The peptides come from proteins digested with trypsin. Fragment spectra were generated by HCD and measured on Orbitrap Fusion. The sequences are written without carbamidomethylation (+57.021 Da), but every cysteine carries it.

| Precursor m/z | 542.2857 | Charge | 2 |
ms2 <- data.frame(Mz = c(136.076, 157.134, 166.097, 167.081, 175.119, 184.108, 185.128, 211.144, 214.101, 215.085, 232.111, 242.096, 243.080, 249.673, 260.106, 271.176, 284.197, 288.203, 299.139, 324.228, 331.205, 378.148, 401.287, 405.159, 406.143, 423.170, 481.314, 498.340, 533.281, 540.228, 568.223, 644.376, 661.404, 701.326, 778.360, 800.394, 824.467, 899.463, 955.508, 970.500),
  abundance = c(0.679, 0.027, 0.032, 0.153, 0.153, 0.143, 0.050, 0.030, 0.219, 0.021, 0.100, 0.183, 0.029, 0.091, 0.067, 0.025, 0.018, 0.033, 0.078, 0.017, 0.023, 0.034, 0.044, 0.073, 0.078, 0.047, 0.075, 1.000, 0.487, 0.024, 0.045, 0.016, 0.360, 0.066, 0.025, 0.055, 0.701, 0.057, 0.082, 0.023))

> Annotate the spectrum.
m/z 175.119: y1
m/z 288.203: y2
m/z 401.287: y3
m/z 498.340: y4
m/z 249.673: y4++
m/z 661.404: y5
m/z 331.205: y5++
m/z 824.467: y6
m/z 955.508: y7
m/z 260.106: b2
m/z 423.170: b3
m/z 271.176: y2-NH3
m/z 481.314: y4-NH3
m/z 644.376: y5-NH3
m/z 242.096: b2-H2O
m/z 243.080: b2-NH3
m/z 405.159: b3-H2O
m/z 406.143: b3-NH3
m/z 568.223: b4-H2O
m/z 778.360: b6-H2O
m/z 232.111: a2
m/z 533.281: parent-H2O++
m/z 211.144: internal PL
m/z 324.228: internal PLL
m/z 136.076: immonium Y

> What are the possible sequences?
QMYYPLLR, probability 99%
Probable second peptide in the scan: IAVVTYFDR (2+, m/z 542.30): b2 185.128, b3 284.197, y5 701.326, y6 800.394, y7 899.463, y8 970.500